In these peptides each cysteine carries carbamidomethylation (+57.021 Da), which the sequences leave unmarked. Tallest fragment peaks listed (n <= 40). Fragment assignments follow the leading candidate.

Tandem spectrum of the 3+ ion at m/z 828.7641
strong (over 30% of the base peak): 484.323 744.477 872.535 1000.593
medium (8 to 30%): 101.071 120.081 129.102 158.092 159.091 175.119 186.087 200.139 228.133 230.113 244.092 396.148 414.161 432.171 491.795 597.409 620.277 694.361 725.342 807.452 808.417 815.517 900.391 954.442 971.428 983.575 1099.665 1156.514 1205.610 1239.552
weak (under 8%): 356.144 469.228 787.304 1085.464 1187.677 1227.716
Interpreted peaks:
175.119: y1 +R
484.323: y4 +PIV
597.409: y5 +L
744.477: y6 +F
815.517: y7 +A
872.535: y8 +G
1000.593: y9 +Q
1099.665: y10 +V
1227.716: y11 +Q
244.092: b3 +AGD
432.171: b5 +ST
787.304: b8 +PEE
900.391: b9 +L
971.428: b10 +A
1085.464: b11 +N
1156.514: b12 +A
158.092: y1-NH3
983.575: y9-NH3
414.161: b5-H2O
1239.552: b13-H2O
101.071: a2
186.087: int. AN
200.139: int. QV-CO
228.133: int. QV
230.113: int. TQ
356.144: int. PEE
469.228: int. PEEL
120.081: immonium F
What it could be:
1) AGDSTPEELANATQVQGAFLPIVR (confidence 99%)
Modified residues: none
Formula: C108H174N30O37
Monoisotopic mass: 2483.2656 Da
Intensity explained: 80%
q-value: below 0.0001
Observed mass: 2483.270 Da

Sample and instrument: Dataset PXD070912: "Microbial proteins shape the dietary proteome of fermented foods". Experimental condition: material: tempeh; extract: SDS lysate, S-Trap tryptic peptides. enzyme=trypsin. Spectra from Orbitrap Exploris 480, fragmentation method HCD.